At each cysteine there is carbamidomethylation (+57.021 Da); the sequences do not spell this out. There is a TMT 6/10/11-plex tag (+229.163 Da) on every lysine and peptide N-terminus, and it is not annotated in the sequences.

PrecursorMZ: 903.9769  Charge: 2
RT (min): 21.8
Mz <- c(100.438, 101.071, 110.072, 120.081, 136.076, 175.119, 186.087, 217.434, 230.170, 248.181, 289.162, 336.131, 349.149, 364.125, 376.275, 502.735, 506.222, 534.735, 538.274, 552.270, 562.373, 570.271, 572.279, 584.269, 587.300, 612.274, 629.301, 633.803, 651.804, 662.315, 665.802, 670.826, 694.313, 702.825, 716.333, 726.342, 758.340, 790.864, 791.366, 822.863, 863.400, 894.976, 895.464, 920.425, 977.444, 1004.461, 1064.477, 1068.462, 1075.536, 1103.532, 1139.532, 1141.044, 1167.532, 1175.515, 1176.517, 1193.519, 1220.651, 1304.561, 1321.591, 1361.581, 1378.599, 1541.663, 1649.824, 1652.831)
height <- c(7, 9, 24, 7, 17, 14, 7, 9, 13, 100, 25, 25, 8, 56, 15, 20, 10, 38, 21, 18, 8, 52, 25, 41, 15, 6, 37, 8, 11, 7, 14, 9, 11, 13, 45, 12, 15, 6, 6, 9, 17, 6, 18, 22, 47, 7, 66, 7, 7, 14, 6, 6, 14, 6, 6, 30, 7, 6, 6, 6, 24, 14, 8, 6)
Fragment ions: 376.275 is y1 +K; 562.373 is y3 +SV; 1220.651 is y8; 587.300 is b3 +NQD; 570.271 is b3-NH3; 894.976 is p-H2O^2; 895.464 is p-NH3^2; 101.071 is imm. Q; 230.170 is tag ion
Top candidate: NQDLCQQESVK 90%
Mods: only the fixed ones
Error: +2.5 ppm
Species: Rattus norvegicus
Observed mass: 1805.939 Da

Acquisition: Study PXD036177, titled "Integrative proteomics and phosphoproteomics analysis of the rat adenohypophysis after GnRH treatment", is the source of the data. Organism: Rattus norvegicus. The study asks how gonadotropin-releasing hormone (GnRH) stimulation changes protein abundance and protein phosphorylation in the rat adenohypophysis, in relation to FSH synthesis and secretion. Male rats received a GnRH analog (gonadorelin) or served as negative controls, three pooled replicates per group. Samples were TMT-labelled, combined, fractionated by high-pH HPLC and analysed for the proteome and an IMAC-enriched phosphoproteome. Sample details: material: adenohypophysis; multiplexed conditions: negative control and GnRH (gonadorelin) treated. Peptides were generated by digestion with trypsin. The measurements used Q Exactive HF as the mass spectrometer and HCD for fragmentation.